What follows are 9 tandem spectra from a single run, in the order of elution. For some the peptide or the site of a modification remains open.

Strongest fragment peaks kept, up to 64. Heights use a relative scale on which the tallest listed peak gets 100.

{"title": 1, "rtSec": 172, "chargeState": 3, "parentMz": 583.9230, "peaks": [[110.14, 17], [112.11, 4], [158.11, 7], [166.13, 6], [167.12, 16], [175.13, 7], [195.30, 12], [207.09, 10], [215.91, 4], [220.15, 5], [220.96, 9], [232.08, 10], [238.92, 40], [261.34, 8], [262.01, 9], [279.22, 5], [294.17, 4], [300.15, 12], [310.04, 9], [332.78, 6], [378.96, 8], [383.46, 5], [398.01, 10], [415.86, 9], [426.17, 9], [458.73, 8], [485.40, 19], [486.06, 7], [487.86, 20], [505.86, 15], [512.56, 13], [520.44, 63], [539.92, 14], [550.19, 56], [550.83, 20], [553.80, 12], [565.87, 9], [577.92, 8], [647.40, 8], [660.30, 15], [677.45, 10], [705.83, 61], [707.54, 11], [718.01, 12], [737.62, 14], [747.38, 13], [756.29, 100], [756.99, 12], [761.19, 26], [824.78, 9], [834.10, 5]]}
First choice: THTGERPYAC[Carbamidomethyl]ANC[Carbamidomethyl]GR (confidence 98%)
Ion assignments: {"175.13": "y1", "232.08": "y2", "486.06": "y8^2", "677.45": "y11^2", "705.83": "y12^2", "756.29": "y13^2", "824.78": "y14^2", "550.19": "y14^3", "238.92": "b2", "158.11": "y1-NH3", "747.38": "y13-H2O^2", "220.96": "b2-H2O", "110.14": "imm(H)"}

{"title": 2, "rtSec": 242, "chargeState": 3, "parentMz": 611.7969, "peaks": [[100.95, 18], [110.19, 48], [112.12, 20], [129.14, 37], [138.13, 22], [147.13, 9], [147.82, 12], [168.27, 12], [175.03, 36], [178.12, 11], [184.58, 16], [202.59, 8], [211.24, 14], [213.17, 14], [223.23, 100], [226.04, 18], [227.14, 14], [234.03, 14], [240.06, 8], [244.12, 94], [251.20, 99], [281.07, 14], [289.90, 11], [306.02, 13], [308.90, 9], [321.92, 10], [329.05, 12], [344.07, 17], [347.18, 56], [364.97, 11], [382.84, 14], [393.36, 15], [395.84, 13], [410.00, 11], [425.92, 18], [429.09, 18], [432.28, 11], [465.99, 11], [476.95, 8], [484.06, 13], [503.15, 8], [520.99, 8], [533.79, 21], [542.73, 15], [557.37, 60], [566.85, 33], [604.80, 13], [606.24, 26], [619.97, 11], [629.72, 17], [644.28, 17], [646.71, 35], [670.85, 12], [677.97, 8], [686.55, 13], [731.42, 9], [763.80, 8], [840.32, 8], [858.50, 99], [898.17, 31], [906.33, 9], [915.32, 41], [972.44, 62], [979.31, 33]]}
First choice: no reliable match

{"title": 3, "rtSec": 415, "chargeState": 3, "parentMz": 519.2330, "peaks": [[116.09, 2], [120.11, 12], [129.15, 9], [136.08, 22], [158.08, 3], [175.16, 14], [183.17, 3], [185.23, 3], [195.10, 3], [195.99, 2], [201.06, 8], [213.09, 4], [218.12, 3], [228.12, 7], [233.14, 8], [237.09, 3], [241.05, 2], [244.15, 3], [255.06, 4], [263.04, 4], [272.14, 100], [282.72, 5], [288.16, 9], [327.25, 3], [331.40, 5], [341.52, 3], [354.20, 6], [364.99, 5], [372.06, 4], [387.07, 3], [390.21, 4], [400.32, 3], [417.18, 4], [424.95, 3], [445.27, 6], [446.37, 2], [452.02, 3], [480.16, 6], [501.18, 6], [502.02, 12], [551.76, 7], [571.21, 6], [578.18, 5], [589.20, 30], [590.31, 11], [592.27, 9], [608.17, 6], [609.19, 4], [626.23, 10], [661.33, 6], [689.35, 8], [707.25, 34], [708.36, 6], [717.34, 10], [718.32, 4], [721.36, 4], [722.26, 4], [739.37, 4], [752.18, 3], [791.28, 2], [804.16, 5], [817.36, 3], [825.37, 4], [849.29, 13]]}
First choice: KVGC[Carbamidomethyl]FDPYSDDPR (confidence 99%)
Ion assignments: {"175.16": "y1", "272.14": "y2", "387.07": "y3", "502.02": "y4", "589.20": "y5", "849.29": "y7", "228.12": "b2", "445.27": "b4", "592.27": "b5", "707.25": "b6", "354.20": "b6^2", "158.08": "y1-NH3", "255.06": "y2-NH3", "571.21": "y5-H2O", "689.35": "b6-H2O", "120.11": "imm(F)", "136.08": "imm(Y)", "446.37": "b4 M+1", "590.31": "y5 M+1", "708.36": "b6 M+1"}

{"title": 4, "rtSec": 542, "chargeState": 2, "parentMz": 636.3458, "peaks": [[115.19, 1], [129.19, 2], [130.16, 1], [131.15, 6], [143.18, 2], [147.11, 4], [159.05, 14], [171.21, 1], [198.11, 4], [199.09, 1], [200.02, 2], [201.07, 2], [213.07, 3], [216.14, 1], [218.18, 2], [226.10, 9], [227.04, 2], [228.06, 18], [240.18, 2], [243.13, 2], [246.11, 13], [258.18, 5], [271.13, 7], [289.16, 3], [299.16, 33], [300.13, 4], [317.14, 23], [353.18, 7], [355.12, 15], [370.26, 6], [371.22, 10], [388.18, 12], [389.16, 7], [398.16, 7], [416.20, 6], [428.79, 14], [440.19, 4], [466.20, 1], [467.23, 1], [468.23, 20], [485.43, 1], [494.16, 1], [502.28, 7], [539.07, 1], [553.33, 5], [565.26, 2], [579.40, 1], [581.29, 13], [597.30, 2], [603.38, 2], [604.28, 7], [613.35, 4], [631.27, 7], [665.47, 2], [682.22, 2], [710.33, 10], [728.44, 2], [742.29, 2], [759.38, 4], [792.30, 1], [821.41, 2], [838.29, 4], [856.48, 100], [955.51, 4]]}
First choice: TGSAVPQELLEK (confidence 99%)
Ion assignments: {"147.11": "y1", "502.28": "y4", "631.27": "y5", "759.38": "y6", "856.48": "y7", "428.79": "y7^2", "955.51": "y8", "159.05": "b2", "246.11": "b3", "317.14": "b4", "416.20": "b5", "258.18": "y2-H2O", "228.06": "b3-H2O", "299.16": "b4-H2O", "398.16": "b5-H2O", "131.15": "a2", "218.18": "a3", "289.16": "a4", "388.18": "a5", "371.22": "y3-H2O or y6-H2O^2"}

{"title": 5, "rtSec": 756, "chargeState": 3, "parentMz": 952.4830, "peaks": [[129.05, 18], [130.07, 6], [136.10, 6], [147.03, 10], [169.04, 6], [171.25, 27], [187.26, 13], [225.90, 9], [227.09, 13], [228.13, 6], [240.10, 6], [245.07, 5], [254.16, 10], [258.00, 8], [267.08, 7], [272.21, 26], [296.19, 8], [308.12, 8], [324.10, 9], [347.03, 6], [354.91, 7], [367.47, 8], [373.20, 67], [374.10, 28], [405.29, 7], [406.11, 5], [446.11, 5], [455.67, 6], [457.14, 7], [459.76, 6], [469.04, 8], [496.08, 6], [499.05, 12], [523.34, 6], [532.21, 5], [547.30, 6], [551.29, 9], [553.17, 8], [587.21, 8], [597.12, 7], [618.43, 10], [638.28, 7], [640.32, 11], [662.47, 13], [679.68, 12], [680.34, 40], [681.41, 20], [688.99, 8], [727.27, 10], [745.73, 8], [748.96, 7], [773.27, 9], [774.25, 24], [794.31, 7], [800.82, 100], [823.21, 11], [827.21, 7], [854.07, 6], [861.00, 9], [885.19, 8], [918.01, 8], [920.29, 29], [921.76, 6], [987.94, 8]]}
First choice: EDQLLQEDYKVNTSVPYSVSNTVVK (confidence 95%)
Ion assignments: {"147.03": "y1", "446.11": "y4", "324.10": "y6^2", "547.30": "y10^2", "640.32": "y12^2", "245.07": "b2", "373.20": "b3", "187.26": "b3^2", "727.27": "b6", "129.05": "y1-H2O", "227.09": "b2-H2O", "469.04": "b4-NH3", "136.10": "imm(Y)"}

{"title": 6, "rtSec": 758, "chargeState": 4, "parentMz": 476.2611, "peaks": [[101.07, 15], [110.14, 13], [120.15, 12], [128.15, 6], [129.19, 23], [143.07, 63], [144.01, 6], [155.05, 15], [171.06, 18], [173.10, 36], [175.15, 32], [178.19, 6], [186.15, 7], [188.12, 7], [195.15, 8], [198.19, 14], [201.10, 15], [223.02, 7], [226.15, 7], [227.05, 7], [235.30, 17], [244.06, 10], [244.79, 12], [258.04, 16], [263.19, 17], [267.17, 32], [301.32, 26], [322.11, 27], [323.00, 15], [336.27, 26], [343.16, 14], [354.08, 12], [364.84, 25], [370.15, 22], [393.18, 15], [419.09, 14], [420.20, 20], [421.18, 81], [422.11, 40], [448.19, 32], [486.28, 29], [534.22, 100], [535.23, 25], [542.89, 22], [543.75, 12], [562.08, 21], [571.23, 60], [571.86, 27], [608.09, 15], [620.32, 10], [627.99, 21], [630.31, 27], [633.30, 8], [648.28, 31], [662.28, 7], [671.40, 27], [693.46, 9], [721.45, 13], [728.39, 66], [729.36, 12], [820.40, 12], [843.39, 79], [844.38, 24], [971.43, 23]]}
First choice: GKDFISLGLQDGHLVFR (confidence 99%)
Ion assignments: {"175.15": "y1", "322.11": "y2", "421.18": "y3", "534.22": "y4", "671.40": "y5", "336.27": "y5^2", "728.39": "y6", "364.84": "y6^2", "843.39": "y7", "971.43": "y8", "486.28": "y8^2", "542.89": "y9^2", "571.23": "y10^2", "627.99": "y11^2", "419.09": "y11^3", "186.15": "b2", "448.19": "b4", "648.28": "b6", "662.28": "y12-H2O^2", "630.31": "b6-H2O", "420.20": "a4", "620.32": "a6", "110.14": "imm(H)", "120.15": "imm(F)", "535.23": "y4 M+1", "729.36": "y6 M+1", "844.38": "y7 M+1"}

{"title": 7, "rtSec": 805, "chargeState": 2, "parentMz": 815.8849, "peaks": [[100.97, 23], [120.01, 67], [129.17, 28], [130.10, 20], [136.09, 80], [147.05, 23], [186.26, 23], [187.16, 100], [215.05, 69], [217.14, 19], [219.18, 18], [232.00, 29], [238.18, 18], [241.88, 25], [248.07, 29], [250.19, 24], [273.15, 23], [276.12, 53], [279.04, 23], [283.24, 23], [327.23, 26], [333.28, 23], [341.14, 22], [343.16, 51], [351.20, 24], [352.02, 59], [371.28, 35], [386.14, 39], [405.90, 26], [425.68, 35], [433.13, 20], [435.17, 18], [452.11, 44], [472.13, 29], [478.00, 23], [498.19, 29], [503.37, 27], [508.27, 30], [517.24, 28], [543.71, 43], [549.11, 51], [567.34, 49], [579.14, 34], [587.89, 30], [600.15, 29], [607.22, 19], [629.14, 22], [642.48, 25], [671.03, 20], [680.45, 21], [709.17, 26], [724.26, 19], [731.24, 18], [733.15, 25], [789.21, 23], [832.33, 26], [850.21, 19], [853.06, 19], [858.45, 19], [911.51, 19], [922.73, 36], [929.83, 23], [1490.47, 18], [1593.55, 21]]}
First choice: unidentified

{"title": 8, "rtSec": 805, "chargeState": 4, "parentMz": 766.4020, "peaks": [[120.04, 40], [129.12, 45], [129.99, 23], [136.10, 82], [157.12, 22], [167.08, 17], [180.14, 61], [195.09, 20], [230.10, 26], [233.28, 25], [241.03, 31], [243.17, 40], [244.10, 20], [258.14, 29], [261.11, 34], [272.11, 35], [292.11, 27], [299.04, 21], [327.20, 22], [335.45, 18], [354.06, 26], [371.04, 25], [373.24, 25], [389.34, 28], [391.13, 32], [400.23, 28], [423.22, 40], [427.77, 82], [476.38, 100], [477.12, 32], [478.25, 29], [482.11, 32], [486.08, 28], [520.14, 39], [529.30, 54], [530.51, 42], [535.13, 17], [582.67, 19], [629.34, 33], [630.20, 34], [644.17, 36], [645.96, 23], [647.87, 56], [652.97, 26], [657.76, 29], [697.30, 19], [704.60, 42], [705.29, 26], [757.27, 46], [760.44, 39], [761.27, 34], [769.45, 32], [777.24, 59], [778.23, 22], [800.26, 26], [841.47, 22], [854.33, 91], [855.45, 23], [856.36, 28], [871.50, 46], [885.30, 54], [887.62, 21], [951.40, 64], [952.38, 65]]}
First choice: LM[Oxidation]NETTAVALAYGIYKQDLPPLDEKPR (confidence 90%)
Ion assignments: {"272.11": "y2", "400.23": "y3", "529.30": "y4", "644.17": "y5", "757.27": "y6", "854.33": "y7", "427.77": "y7^2", "951.40": "y8", "800.26": "y13^2", "856.36": "y14^2", "885.30": "y15^2", "261.11": "b2", "777.24": "b7", "486.08": "b4-H2O", "136.10": "imm(Y)", "778.23": "b7 M+1", "855.45": "y7 M+1"}

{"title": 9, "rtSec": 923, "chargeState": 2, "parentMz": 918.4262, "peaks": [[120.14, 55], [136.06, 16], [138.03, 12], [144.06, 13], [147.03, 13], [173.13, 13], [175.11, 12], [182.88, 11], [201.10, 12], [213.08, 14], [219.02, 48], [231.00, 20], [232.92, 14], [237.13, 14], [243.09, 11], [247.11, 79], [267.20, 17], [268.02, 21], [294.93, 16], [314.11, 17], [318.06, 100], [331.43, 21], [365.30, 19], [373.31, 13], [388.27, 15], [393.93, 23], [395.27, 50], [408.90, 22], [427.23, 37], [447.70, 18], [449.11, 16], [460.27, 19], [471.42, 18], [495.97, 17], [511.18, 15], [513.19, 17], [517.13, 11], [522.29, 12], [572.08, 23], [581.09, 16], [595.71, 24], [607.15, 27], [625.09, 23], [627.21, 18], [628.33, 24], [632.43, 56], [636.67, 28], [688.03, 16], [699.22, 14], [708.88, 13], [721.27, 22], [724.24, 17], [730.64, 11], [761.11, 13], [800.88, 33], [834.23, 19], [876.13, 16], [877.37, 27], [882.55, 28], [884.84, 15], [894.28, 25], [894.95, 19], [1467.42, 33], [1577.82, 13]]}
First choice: DMAYVFSGAYVPLSC[Carbamidomethyl]R (confidence 35%)
Ion assignments: {"175.11": "y1", "632.43": "y5", "894.28": "y7", "247.11": "b2", "318.06": "b3", "877.37": "y7-NH3", "219.02": "a2", "699.22": "a6", "120.14": "imm(F)", "136.06": "imm(Y)"}

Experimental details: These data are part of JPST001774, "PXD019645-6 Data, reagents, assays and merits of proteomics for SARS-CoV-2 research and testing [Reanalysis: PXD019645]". The data also support Vero E6 genome annotation and spectral libraries for DIA and PRM assays of viral proteins. Digestion enzyme: trypsin. Spectrometer: Orbitrap Fusion Lumos. Expect fragment mass errors of up to 0.5 m/z.